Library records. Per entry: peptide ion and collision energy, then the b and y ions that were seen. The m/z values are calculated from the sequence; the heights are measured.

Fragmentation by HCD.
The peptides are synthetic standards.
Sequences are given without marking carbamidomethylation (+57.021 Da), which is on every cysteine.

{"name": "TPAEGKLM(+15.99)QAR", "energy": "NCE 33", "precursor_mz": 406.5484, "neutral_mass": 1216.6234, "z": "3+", "peak_list": [[175.1190, 42, "y1+"], [246.1561, 12, "y2+"], [374.2146, 18, "y3+"], [410.2289, 48, "y7++"], [474.7502, 34, "y8++"], [510.2688, 100, "y9++"], [521.2501, 28, "y4+"], [522.2631, 10, "b10++"], [634.3341, 24, "y5+"], [819.4506, 21, "y7+"], [948.4931, 8, "y8+"]]}

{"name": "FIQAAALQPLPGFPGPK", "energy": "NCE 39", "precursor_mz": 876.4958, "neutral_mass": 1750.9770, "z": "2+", "peak_list": [[147.1128, 9, "y1+"], [244.1656, 24, "y2+"], [261.1598, 14, "b2+"], [301.1870, 14, "y3+"], [389.2183, 17, "b3+"], [398.2398, 100, "y4+"], [455.2633, 4, "y9++"], [460.2554, 10, "b4+"], [531.2925, 5, "b5+"], [545.3082, 7, "y5+"], [602.3297, 8, "y6+"], [699.3824, 48, "y7+"], [812.4665, 5, "y8+"], [909.5193, 10, "y9+"]]}

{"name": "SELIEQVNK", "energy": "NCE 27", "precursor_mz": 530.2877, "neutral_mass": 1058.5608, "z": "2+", "peak_list": [[147.1128, 5, "y1+"], [217.0819, 100, "b2+"], [261.1557, 14, "y2+"], [309.1663, 1, "y5++"], [330.1660, 52, "b3+"], [360.2242, 8, "y3+"], [365.7083, 2, "y6++"], [422.2504, 13, "y7++"], [443.2500, 6, "b4+"], [486.7717, 1, "y8++"], [488.2827, 12, "y4+"], [572.2926, 2, "b5+"], [617.3253, 66, "y5+"], [700.3512, 1, "b6+"], [730.4094, 58, "y6+"], [799.4196, 2, "b7+"], [843.4935, 62, "y7+"], [913.4625, 1, "b8+"], [972.5360, 1, "y8+"]]}

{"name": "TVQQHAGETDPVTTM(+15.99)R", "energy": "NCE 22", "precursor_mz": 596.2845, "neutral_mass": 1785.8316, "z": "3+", "peak_list": [[175.1190, 1, "y1+"], [201.1234, 23, "b2+"], [262.6285, 1, "y4++"], [322.1544, 1, "y2+"], [329.1819, 3, "b3+"], [333.1719, 1, "b6++"], [360.6891, 100, "y6++"], [361.6826, 5, "b7++"], [418.2025, 11, "y7++"], [423.2020, 6, "y3+"], [426.2039, 5, "b8++"], [457.2405, 1, "b4+"], [468.7264, 4, "y8++"], [476.7278, 6, "b9++"], [524.2497, 36, "y4+"], [533.2477, 1, "y9++"], [534.2413, 58, "b10++"], [561.7584, 1, "y10++"], [582.7676, 14, "b11++"], [594.2994, 2, "b5+"], [597.2770, 1, "y11++"], [623.3181, 11, "y5+"], [632.3018, 9, "b12++"], [665.3365, 2, "b6+"], [665.8065, 3, "y12++"], [682.8257, 3, "b13++"], [720.3709, 50, "y6+"], [729.8357, 4, "y13++"], [793.8650, 42, "y14++"], [835.3978, 6, "y7+"], [843.3992, 1, "y15++"], [851.4006, 6, "b8+"], [936.4455, 2, "y8+"], [952.4483, 4, "b9+"], [1067.4752, 33, "b10+"], [1122.5095, 1, "y10+"], [1164.5280, 1, "b11+"], [1263.5964, 1, "b12+"]]}

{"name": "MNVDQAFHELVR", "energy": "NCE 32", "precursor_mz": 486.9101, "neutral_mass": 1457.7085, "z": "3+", "peak_list": [[175.1190, 40, "y1+"], [246.0907, 74, "b2+"], [274.1874, 17, "y2+"], [327.1901, 44, "y5++"], [345.1591, 5, "b3+"], [387.2714, 32, "y3+"], [400.7243, 20, "y6++"], [436.2429, 31, "y7++"], [500.2722, 30, "y8++"], [516.3140, 61, "y4+"], [557.7856, 95, "y9++"], [607.3198, 65, "y10++"], [653.3729, 100, "y5+"], [664.3413, 46, "y11++"], [800.4413, 84, "y6+"], [871.4785, 68, "y7+"], [999.5370, 21, "y8+"], [1114.5640, 38, "y9+"]]}

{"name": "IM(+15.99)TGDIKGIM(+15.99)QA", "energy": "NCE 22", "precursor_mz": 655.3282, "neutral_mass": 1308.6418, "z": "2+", "peak_list": [[218.1135, 14, "y2+"], [261.1267, 45, "b2+"], [362.1744, 13, "b3+"], [365.1489, 15, "y3+"], [419.1959, 3, "b4+"], [525.2684, 1, "y10++"], [534.2228, 9, "b5+"], [535.2545, 5, "y5+"], [546.7750, 6, "b10++"], [598.7861, 21, "y11++"], [610.8043, 33, "b11++"], [647.3069, 20, "b6+"], [663.3494, 13, "y6+"], [775.4019, 5, "b7+"], [776.4335, 13, "y7+"], [832.4233, 2, "b8+"], [891.4604, 5, "y8+"], [945.5074, 14, "b9+"], [948.4819, 19, "y9+"], [1049.5295, 100, "y10+"], [1092.5427, 21, "b10+"], [1196.5649, 2, "y11+"]]}

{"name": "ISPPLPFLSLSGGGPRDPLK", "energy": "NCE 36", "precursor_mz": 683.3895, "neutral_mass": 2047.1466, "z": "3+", "peak_list": [[147.1128, 47, "y1+"], [201.1234, 17, "b2+"], [260.1969, 16, "y2+"], [298.1761, 2, "b3+"], [357.2496, 100, "y3+"], [363.2189, 1, "y6++"], [391.7296, 1, "y7++"], [395.2289, 7, "b4+"], [420.2403, 1, "y8++"], [448.7511, 2, "y9++"], [472.2766, 2, "y4+"], [492.2671, 5, "y10++"], [508.3130, 1, "b5+"], [548.8091, 3, "y11++"], [592.3251, 6, "y12++"], [628.3777, 1, "y5+"], [648.8671, 10, "y13++"], [722.4014, 11, "y14++"], [725.4304, 6, "y6+"], [752.4341, 14, "b7+"], [770.9277, 58, "y15++"], [782.4519, 5, "y7+"], [788.9459, 1, "b16++"], [839.4734, 8, "y8+"], [865.5182, 4, "b8+"], [875.9962, 9, "y17++"], [896.4948, 21, "y9+"], [924.5225, 19, "y18++"], [952.5502, 1, "b9+"], [983.5269, 34, "y10+"], [1096.6110, 10, "y11+"], [1183.6429, 23, "y12+"], [1296.7271, 9, "y13+"], [1443.7954, 4, "y14+"], [1540.8481, 14, "y15+"], [1653.9323, 1, "y16+"], [1750.9850, 1, "y17+"]]}

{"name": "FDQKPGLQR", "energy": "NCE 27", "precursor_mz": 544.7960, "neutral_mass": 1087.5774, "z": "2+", "peak_list": [[175.1190, 3, "y1+"], [263.1026, 8, "b2+"], [285.6715, 2, "y5++"], [303.1775, 1, "y2+"], [349.7190, 3, "y6++"], [391.1612, 16, "b3+"], [413.7483, 29, "y7++"], [471.2618, 11, "y8++"], [473.2831, 3, "y4+"], [519.2562, 3, "b4+"], [570.3358, 100, "y5+"], [616.3090, 1, "b5+"], [698.4308, 12, "y6+"], [786.4145, 1, "b7+"], [826.4894, 5, "y7+"], [914.4730, 1, "b8+"]]}

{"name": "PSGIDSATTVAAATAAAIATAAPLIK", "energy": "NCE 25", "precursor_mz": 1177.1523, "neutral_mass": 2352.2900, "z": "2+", "peak_list": [[470.3337, 100, "y4+"], [541.3708, 22, "y5+"], [713.4556, 16, "y7+"], [729.3414, 28, "b8+"], [784.4927, 30, "y8+"], [897.5768, 23, "y9+"], [929.4575, 70, "b10+"], [968.6139, 40, "y10+"], [1000.4946, 38, "b11+"], [1039.6510, 35, "y11+"], [1071.5317, 34, "b12+"], [1110.6881, 45, "y12+"], [1142.5688, 27, "b13+"], [1211.7358, 43, "y13+"], [1282.7729, 56, "y14+"], [1353.8101, 48, "y15+"], [1424.8472, 89, "y16+"], [1523.9155, 24, "y17+"]]}